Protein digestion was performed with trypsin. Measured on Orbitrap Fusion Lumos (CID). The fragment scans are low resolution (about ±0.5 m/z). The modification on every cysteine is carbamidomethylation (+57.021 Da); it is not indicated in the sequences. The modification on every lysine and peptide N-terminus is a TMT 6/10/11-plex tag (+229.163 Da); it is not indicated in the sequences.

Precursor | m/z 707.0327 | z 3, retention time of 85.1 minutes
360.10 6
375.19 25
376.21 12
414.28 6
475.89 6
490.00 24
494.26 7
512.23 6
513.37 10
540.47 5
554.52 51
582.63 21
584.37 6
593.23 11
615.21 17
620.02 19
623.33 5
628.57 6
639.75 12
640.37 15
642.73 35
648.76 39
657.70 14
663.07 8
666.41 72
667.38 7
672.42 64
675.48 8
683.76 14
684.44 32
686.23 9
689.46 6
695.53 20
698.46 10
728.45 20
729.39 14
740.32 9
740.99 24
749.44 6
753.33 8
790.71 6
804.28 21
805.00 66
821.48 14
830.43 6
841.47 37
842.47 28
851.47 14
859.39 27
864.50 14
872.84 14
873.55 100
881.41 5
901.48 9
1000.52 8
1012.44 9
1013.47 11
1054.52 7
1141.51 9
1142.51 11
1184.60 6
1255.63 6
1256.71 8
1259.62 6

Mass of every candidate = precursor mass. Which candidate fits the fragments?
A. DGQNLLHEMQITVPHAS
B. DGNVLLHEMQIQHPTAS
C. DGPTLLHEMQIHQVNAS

The answer is B. The matched b and y ions number 3 for A, 19 for B and 1 for C.

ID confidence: 99%
Peak assignments:
y_4: 375.19
y_5: 512.23
y_6: 640.37
y_7: 753.33
y_8: 881.41
y_9: 1012.44
y_10: 1141.51
y_11^2+: 639.75
y_15^2+: 859.39
b_5: 728.45
b_6: 841.47
b_7^2+: 490.00
b_8^2+: 554.52
b_9^2+: 620.02
b_10^2+: 683.76
b_11^2+: 740.32
b_12^2+: 804.28
b_13^2+: 872.84
b_13^3+: 582.63
b_15^3+: 648.76
b_16^3+: 672.42
y_5-H2O: 494.26
y_6-NH3: 623.33